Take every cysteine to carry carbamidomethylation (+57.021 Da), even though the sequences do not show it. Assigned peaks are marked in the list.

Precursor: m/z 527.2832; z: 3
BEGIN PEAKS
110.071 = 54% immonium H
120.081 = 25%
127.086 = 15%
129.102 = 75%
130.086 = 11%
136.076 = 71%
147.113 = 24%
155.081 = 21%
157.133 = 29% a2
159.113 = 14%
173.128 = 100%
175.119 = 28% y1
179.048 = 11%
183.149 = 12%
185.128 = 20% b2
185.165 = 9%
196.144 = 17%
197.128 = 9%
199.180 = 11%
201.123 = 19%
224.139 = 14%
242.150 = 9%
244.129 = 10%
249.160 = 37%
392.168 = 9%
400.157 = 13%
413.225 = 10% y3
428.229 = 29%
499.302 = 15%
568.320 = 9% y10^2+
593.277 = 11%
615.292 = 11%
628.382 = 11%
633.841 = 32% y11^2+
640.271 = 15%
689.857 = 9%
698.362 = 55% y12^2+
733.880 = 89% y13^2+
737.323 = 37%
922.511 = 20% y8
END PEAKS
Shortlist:
1. IAEMGRPILGEHTR [0.99]
PTMs: none | Monoisotopic mass: 1578.8300 Da | Precursor error: -1.4 ppm | Explained intensity: 34% | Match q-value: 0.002 | Residues whose order the peaks leave open: G5-R6, P7-E11, H12-T13

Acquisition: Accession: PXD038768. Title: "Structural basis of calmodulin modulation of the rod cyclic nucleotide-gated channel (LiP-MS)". This sample is of Bos taurus origin. Limited proteolysis coupled to mass spectrometry (LiP-MS) was used to map structural changes in the rod cyclic nucleotide-gated channel when it binds calmodulin, directly in native bovine rod outer segment membranes. Membrane suspensions were incubated with increasing amounts of calmodulin (0-3 ug) and briefly digested with proteinase K (LiP), or mock-treated with water as trypsin-only controls, in quadruplicates. Recorded for this sample: material: rod outer segment membranes. The protease here was trypsin. Spectra from Orbitrap Exploris 480, fragmentation method HCD.